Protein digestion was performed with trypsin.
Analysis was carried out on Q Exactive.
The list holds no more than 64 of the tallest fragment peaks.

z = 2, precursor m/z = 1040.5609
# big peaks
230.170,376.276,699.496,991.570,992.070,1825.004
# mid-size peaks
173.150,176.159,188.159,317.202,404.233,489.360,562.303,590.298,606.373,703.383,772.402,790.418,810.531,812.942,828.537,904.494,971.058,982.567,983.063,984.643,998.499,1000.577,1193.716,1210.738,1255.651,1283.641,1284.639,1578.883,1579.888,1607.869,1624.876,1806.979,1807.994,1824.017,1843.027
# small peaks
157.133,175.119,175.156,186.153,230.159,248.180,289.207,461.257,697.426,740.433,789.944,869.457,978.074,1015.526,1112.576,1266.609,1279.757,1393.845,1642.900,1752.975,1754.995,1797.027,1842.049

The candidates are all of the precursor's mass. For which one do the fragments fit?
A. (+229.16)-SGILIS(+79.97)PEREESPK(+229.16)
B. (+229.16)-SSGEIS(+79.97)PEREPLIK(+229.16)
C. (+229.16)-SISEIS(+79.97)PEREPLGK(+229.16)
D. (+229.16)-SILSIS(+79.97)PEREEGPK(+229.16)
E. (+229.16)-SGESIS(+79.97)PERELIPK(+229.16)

B, namely (+229.16)-SSGEIS(+79.97)PEREPLIK(+229.16). b and y ions matched: 2 for A, 11 for B, 2 for C, 2 for D and 8 for E.

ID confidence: 0.99
Matched peaks:
| m/z | ion |
|---|---|
| 992.070 | precursor-98^2+i |
| 230.170 | tag ion |
| 991.570 | precursor-98^2 |
| 376.276 | y1 |
| 699.496 | y4 |
| 590.298 | b4 |
| 772.402 | b6-98 |
| 1210.738 | y8 |
| 489.360 | y2 |
| 562.303 | a4 |
| 984.643 | y6 |
| 317.202 | b1 |
| 1284.639 | b10-98+i |
| 1193.716 | y8-17 |
| 703.383 | b5 |
| 1283.641 | b10-98 |
| 404.233 | b2 |
| 828.537 | y5 |
| 810.531 | y5-18 |
| 998.499 | b8-98 |
| 289.207 | a1 |
| 461.257 | b3 |
| 1279.757 | y9-98 |
| 869.457 | b7-98 |